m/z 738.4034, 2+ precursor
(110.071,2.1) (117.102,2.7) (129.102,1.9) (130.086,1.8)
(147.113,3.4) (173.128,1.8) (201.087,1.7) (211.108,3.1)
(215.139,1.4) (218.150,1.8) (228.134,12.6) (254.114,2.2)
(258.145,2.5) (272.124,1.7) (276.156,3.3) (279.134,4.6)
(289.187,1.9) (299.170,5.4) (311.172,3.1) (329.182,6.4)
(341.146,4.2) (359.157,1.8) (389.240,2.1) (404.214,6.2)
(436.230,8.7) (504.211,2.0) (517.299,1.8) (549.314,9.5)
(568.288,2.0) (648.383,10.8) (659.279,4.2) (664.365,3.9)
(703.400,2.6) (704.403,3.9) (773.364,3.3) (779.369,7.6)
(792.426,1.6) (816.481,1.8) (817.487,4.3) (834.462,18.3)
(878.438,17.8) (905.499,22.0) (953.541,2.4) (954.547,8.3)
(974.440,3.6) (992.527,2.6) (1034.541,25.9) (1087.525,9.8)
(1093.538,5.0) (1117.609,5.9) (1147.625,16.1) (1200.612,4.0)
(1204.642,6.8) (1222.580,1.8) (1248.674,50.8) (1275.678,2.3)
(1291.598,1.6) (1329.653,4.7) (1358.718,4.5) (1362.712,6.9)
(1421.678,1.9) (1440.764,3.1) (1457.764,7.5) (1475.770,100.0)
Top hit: VQTLEAWVIHGGR(+10.01)
ID confidence: 0.99
Mods: a heavy SILAC label on R13 | Elemental formula: C60[13C]6H104N16[15N]4O18 | Precursor mass error: +0.2 ppm | Bonds covered: 9 of 12 | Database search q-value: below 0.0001 | Source protein: ADP-ribosyl cyclase/cyclic ADP-ribose hydrolase 1 (CD38, P28907) | Order not fixed by the main ion series: V1-Q2, G11-R13
Fragment annotation:
| m/z | ion |
|---|---|
| 110.071 | H immonium |
| 201.087 | internal EA |
| 211.108 | b2-NH3 |
| 215.139 | internal TL |
| 228.134 | b2 |
| 299.170 | y3 |
| 311.172 | b3-H2O |
| 329.182 | b3 |
| 436.230 | y4 |
| 549.314 | y5 |
| 648.383 | y6 |
| 834.462 | y7 |
| 905.499 | y8 |
| 1034.541 | y9 |
| 1147.625 | y10 |
| 1248.674 | y11 |
| 1358.718 | y12-H2O |

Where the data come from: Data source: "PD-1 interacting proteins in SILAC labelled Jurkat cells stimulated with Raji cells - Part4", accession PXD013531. Species sampled: Homo sapiens. Sample conditions: strain: Jurkat T cells with heavy-labelled Raji B cells; material: PD-1-OST affinity-purified complexes from cell lysate; extract: Strep-Tactin affinity purification. The sample was digested using trypsin. MS instrument: Orbitrap Fusion Lumos. Fragment peaks have been charge-reduced to 1+ wherever their charge could be determined.